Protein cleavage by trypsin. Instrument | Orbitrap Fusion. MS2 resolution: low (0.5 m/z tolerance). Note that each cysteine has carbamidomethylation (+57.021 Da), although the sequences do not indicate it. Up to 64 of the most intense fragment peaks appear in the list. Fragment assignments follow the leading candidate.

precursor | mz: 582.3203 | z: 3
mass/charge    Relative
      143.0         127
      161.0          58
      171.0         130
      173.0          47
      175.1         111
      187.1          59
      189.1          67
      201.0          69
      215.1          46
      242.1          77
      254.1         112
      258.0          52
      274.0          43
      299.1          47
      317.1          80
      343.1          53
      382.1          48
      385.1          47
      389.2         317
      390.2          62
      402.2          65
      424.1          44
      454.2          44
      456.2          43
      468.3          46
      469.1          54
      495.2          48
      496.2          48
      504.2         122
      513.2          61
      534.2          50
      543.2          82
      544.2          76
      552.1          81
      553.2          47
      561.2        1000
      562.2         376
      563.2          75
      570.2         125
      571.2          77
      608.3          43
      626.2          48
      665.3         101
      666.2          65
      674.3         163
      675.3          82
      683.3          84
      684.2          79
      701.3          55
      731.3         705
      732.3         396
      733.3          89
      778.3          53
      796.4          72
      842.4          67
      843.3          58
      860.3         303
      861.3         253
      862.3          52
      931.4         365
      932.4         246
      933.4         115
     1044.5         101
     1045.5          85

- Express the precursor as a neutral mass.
  It is 1743.939 Da, since (m/z − 1.00728) × 3 gives that value.

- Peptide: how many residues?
  Residue count: 18.

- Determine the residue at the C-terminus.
  Arginine [R].

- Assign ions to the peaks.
  175.1 [y1]; 389.2 [y3]; 504.2 [y4]; 561.2 [y5]; 674.3 [y6]; 731.3 [y7]; 860.3 [y8]; 931.4 [y9]; 1044.5 [y10]; 189.1 [b2]; 317.1 [b4]; 701.3 [b8]; 543.2 [y5-H2O]; 842.4 [y8-H2O]; 171.0 [b2-H2O]; 242.1 [b3-H2O]; 299.1 [b4-H2O]; 469.1 [b6-H2O]; 683.3 [b8-H2O]; 796.4 [b9-H2O]; 161.0 [a2]; 570.2 [b7-H2O or y11-H2O²⁺]; 390.2 [y3 M+1]; 562.2 [y5 M+1]; 675.3 [y6 M+1]; 732.3 [y7 M+1]; 932.4 [y9 M+1]; 1045.5 [y10 M+1]

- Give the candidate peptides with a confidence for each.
  STAGIGTLLAEGIGDTIR
ID confidence: secure

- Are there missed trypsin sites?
  No missed cleavages.